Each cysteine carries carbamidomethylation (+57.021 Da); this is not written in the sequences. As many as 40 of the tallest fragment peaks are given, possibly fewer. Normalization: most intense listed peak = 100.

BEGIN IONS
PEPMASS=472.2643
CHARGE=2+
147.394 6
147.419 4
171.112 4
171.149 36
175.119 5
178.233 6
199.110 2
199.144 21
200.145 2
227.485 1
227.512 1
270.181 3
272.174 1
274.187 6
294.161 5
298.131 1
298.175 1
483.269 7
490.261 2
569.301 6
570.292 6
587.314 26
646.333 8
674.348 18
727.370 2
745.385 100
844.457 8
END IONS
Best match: VVASPSEVR (confidence 0.99)
Chemical formula: C40H70N12O14; Precursor error: +0.6 ppm; Intensity explained: 86%; Backbone bonds with an ion: 7 of 8; Observed mass: 942.514 Da; Residues the ladder does not order: S6-E7
Peak labels:
175.119,y1
274.187,y2
490.261,y4
587.314,y5
294.161,y5++
674.348,y6
745.385,y7
844.457,y8
199.144,b2
270.181,b3
569.301,y5-H2O
570.292,y5-NH3
727.370,y7-H2O
171.149,a2
171.112,VA internal

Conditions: The study covers Spodoptera frugiperda and Trichoplusia ni. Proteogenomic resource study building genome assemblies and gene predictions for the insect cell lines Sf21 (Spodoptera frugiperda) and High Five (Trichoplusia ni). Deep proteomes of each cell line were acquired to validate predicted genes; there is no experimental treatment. Recorded for this sample: strain: High Five; material: cells; extract: tryptic peptides, high pH reversed-phase prefractionated; method: MaxQuant Andromeda peak list, HCD FTMS. The proteins underwent trypsin digestion. Note that fragments of known charge are reported as if singly charged.